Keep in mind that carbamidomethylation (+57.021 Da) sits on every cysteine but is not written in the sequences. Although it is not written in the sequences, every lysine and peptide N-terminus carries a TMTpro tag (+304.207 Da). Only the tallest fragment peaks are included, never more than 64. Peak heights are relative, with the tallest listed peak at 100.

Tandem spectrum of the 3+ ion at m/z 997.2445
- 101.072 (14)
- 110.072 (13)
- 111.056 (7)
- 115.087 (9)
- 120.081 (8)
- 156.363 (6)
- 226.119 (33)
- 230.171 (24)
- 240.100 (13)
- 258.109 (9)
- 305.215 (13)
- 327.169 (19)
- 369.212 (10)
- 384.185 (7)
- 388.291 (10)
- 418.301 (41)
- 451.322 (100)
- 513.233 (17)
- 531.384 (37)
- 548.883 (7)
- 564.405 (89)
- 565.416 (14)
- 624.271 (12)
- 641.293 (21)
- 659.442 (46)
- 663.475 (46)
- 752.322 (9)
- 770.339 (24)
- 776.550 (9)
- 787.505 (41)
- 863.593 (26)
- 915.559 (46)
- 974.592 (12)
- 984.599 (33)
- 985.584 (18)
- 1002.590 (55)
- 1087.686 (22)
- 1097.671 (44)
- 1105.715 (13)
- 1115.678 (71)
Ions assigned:
451.32 y1
564.41 y2
663.48 y3
776.55 y4
863.59 y5
1105.72 y7
418.30 b1
531.38 b2
659.44 b3
787.51 b4
915.56 b5
1002.59 b6
1115.68 b7
1097.67 b7-H2O
974.59 a6
1087.69 a7
226.12 int(PQ)
240.10 int(EQ-H2O)
258.11 int(EQ)
327.17 int(PQT)
513.23 int(PQTGE)
641.29 int(PQTGEQ)
101.07 imm Q
305.22 whole tag
Candidates, best first: {"LLQQQSLPQTGEQELESLVLK": "99%"}
Modifications: only the fixed ones
Formula: C120[13C]14H227N29[15N]4O42
Calculated mass: 2988.6992 Da
Precursor mass error: +4.2 ppm
Intensity explained: 80%
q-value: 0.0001
Neutral mass: 2988.712 Da
Order not fixed by the main ion series: P8-E14, L15-E16

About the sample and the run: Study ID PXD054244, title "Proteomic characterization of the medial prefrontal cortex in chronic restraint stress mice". Organism(s): Mus musculus. Sample conditions: material: medial prefrontal cortex. Protease used: trypsin. The data come from Orbitrap Fusion Lumos.